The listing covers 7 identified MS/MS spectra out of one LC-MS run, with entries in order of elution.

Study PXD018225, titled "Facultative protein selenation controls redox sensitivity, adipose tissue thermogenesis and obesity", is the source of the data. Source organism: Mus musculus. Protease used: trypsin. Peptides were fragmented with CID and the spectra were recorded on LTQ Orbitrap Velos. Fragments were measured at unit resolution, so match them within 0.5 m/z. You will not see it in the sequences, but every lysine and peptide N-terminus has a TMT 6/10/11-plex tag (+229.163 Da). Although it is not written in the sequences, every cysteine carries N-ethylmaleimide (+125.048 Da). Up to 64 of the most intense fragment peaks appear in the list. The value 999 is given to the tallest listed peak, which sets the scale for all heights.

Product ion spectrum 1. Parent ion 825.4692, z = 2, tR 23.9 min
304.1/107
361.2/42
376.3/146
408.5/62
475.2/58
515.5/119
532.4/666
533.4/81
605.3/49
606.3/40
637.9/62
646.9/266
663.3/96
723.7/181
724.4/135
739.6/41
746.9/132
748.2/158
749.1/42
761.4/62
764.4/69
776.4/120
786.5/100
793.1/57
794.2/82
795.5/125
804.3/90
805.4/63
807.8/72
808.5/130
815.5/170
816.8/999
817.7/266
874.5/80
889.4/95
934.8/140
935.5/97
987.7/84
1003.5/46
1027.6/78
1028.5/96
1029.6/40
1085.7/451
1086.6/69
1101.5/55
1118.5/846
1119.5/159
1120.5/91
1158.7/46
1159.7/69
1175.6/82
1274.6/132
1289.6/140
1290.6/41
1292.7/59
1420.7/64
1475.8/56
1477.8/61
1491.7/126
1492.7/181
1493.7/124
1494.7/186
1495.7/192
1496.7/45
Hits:
- MNGMLLNDRK, 99%
Calculated mass: 1648.9159 Da; Neutral mass: 1648.924 Da
Peak annotations:
m/z 361.2: b1
m/z 376.3: y1
m/z 475.2: b2
m/z 532.4: y2
m/z 533.4: y2 isotope
m/z 637.9: b9(2+)
m/z 663.3: b4
m/z 761.4: y4
m/z 776.4: b5
m/z 816.8: prec-H2O(2+)
m/z 874.5: y5
m/z 889.4: b6
m/z 987.7: y6
m/z 1003.5: b7
m/z 1118.5: y7 or b8
m/z 1158.7: y8-NH3
m/z 1175.6: y8
m/z 1274.6: b9
m/z 1289.6: y9
m/z 1290.6: y9 isotope

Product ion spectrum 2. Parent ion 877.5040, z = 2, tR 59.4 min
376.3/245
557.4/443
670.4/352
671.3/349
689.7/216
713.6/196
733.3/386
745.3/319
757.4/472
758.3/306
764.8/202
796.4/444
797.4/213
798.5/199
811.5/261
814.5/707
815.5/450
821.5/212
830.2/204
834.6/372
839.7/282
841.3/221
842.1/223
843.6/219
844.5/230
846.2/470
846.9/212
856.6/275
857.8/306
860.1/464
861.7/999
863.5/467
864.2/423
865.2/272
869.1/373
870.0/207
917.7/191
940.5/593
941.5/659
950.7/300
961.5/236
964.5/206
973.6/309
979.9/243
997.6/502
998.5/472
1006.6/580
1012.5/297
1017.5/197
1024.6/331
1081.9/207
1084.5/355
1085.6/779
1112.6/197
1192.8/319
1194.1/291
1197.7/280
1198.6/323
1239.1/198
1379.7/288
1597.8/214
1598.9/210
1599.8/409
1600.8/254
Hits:
- CVLSGPPQLEK, 99%
Calculated mass: 1752.9850 Da; Neutral mass: 1752.993 Da
Peak annotations:
m/z 376.3: y1
m/z 557.4: b2
m/z 670.4: b3
m/z 757.4: b4
m/z 796.4: b5-H2O
m/z 797.4: b5-H2O isotope
m/z 814.5: b5
m/z 815.5: b5 isotope
m/z 843.6: y5
m/z 940.5: y6
m/z 997.6: y7
m/z 1084.5: y8
m/z 1197.7: y9

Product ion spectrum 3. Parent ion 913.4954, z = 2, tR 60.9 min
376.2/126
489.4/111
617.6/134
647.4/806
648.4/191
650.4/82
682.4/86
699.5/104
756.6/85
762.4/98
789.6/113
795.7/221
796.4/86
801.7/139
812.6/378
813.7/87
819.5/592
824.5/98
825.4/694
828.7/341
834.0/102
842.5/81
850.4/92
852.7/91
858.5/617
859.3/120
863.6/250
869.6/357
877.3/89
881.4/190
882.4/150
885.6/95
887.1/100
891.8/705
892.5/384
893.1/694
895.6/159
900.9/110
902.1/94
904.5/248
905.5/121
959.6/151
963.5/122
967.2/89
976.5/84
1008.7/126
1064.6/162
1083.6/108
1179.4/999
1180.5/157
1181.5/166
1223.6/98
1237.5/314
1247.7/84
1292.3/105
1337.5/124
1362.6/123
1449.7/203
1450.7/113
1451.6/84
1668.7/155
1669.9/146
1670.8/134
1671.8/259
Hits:
- FSGCTLTDGTLK, 99%
Calculated mass: 1824.9697 Da; Neutral mass: 1824.976 Da
Peak annotations:
m/z 376.2: y1
m/z 489.4: y2
m/z 647.4: y4
m/z 648.4: y4 isotope
m/z 762.4: y5
m/z 850.4: b5
m/z 863.6: y6
m/z 904.5: prec-H2O(2+)
m/z 959.6: y7-NH3
m/z 963.5: b6
m/z 976.5: y7
m/z 1064.6: b7
m/z 1179.4: b8
m/z 1180.5: b8 isotope
m/z 1337.5: b10
m/z 1362.6: y10
m/z 1449.7: y11

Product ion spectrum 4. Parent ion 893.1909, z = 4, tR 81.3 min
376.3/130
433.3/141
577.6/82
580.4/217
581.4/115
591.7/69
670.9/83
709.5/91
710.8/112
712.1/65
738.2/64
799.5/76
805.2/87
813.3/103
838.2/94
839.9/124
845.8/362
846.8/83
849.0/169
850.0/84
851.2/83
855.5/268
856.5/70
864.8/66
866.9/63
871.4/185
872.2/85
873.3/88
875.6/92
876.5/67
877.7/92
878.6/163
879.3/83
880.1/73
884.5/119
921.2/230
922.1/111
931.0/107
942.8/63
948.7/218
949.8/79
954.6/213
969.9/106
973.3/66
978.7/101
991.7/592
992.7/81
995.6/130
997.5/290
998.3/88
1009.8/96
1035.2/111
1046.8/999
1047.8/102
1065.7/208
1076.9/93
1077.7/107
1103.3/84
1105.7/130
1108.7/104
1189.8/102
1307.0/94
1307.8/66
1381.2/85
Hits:
- ETFGVNNTVYGIDAMNPSSRDDFTEFGK, 90%
Calculated mass: 3568.7186 Da; Neutral mass: 3568.734 Da
Peak annotations:
m/z 376.3: y1
m/z 433.3: y2
m/z 580.4: y3
m/z 709.5: y4
m/z 877.7: b6
m/z 978.7: b16(2+)
m/z 991.7: b7
m/z 992.7: b7 isotope
m/z 1108.7: y18(2+)
m/z 1307.0: b22(2+)

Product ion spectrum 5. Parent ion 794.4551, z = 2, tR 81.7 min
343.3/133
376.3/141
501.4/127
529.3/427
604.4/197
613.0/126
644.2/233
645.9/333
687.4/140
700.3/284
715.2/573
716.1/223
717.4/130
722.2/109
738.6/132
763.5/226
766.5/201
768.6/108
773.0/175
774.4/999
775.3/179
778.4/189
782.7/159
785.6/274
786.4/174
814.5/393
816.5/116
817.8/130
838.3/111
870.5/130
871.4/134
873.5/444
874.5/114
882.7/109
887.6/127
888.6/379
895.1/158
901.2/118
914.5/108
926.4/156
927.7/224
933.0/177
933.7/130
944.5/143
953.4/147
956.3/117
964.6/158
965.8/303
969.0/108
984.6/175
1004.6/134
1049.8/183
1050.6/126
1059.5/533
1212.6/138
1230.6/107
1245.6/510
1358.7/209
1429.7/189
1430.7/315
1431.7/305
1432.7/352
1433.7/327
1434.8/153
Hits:
- LGEWVGLCK, 99%
Calculated mass: 1586.8896 Da; Neutral mass: 1586.896 Da
Peak annotations:
m/z 343.3: b1
m/z 376.3: y1
m/z 501.4: a3
m/z 529.3: b3
m/z 604.4: y2
m/z 687.4: a4
m/z 717.4: y3
m/z 774.4: y4
m/z 775.3: y4 isotope
m/z 785.6: prec-H2O(2+)
m/z 814.5: b5
m/z 871.4: b6
m/z 873.5: y5
m/z 874.5: y5 isotope
m/z 984.6: b7
m/z 1059.5: y6
m/z 1212.6: b8
m/z 1245.6: y8

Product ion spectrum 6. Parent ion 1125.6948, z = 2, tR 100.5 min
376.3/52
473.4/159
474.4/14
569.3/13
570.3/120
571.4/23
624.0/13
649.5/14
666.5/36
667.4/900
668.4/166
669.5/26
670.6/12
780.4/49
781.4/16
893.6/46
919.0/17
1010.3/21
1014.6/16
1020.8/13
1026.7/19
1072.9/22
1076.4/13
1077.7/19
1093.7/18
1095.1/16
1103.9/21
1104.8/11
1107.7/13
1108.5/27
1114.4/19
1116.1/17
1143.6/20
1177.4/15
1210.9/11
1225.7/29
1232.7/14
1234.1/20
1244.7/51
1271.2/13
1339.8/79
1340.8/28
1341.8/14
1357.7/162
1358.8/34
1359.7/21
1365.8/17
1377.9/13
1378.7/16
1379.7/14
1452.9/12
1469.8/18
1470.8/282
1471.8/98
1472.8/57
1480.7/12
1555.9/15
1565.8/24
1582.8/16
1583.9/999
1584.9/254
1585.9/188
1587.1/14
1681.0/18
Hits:
- LLLTSQEETILLPPPK, 99%
Calculated mass: 2249.3652 Da; Neutral mass: 2249.375 Da
Peak annotations:
m/z 376.3: y1
m/z 473.4: y2
m/z 474.4: y2 isotope
m/z 570.3: y3
m/z 571.4: y3 isotope
m/z 667.4: y4
m/z 668.4: y4 isotope
m/z 780.4: y5
m/z 781.4: y5 isotope
m/z 893.6: y6
m/z 1143.6: b8
m/z 1244.7: b9
m/z 1339.8: b10-H2O
m/z 1357.7: b10
m/z 1358.8: b10 isotope
m/z 1470.8: b11
m/z 1471.8: b11 isotope
m/z 1565.8: b12-H2O
m/z 1583.9: b12
m/z 1584.9: b12 isotope
m/z 1681.0: b13

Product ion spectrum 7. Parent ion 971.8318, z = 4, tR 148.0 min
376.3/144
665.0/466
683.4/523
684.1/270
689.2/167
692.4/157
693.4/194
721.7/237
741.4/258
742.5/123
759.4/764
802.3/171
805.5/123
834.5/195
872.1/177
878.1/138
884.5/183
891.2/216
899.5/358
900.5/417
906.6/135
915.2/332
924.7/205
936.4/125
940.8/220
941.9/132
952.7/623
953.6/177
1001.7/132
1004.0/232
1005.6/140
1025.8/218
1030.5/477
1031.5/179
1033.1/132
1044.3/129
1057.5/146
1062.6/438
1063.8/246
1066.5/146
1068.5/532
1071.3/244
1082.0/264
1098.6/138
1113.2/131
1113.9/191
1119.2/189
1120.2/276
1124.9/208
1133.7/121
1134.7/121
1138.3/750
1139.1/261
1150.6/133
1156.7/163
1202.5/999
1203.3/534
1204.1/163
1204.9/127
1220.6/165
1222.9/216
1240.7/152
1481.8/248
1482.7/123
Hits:
- VFPPNLEKPTLAIIGLIQPLGAIMPISELQGR, 90%
Calculated mass: 3883.2779 Da; Neutral mass: 3883.298 Da
Peak annotations:
m/z 689.2: y6
m/z 692.4: b8(2+)
m/z 741.4: y14(2+) or b9(2+)
m/z 802.3: y7
m/z 805.5: y15(2+)
m/z 899.5: y8
m/z 1004.0: y19(2+)
m/z 1030.5: y9
m/z 1031.5: y9 isotope
m/z 1082.0: b16(2+)
m/z 1138.3: b17(2+)
m/z 1202.5: b18(2+) or y23(2+)
m/z 1481.8: y14
m/z 1482.7: y14 isotope